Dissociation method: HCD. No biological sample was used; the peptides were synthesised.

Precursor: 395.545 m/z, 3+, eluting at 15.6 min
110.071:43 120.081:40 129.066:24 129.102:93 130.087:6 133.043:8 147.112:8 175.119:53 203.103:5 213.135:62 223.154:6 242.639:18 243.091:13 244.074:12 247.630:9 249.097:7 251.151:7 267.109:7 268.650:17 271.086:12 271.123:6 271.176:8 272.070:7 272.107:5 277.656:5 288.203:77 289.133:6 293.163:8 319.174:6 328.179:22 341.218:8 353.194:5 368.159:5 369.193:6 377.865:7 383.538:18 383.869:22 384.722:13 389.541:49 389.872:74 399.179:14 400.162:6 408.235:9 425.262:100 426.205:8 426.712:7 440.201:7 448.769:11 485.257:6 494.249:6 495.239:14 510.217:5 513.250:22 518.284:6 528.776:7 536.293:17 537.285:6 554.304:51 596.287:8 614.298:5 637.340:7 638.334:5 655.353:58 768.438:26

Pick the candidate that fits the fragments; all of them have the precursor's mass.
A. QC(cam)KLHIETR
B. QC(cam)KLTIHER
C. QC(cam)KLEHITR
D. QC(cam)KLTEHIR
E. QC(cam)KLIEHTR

D, which is QC(cam)KLTEHIR.

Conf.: almost certain
Matched peaks:
- y3, 425.262
- y2, 288.203
- p-NH3 3+, 389.872
- y3 2+, 213.135
- y5, 655.353
- y1, 175.119
- y4, 554.304
- p-H2O 3+, 389.541
- imm. H, 110.071
- y6, 768.438
- b4-NH3, 513.250
- y5 2+, 328.179
- y4-H2O, 536.293
- y4-H2O 2+, 268.650
- b3-H2O, 399.179
- y6 2+, 384.722
- b2-H2O, 271.086
- y7 2+, 448.769
- y3-NH3, 408.235
- imm. C(cam), 133.043
- y2-NH3, 271.176
- b2-NH3, 272.070
- int. HI, 251.151
- int. EH, 267.109
- y5-H2O, 637.340
- int. EH-H2O, 249.097
- int. HI-CO, 223.154
- b3-NH3, 400.162
- int. C(cam)K, 289.133
- y5-H2O 2+, 319.174
- y4 2+, 277.656
- b5-NH3, 614.298
- int. TEH, 368.159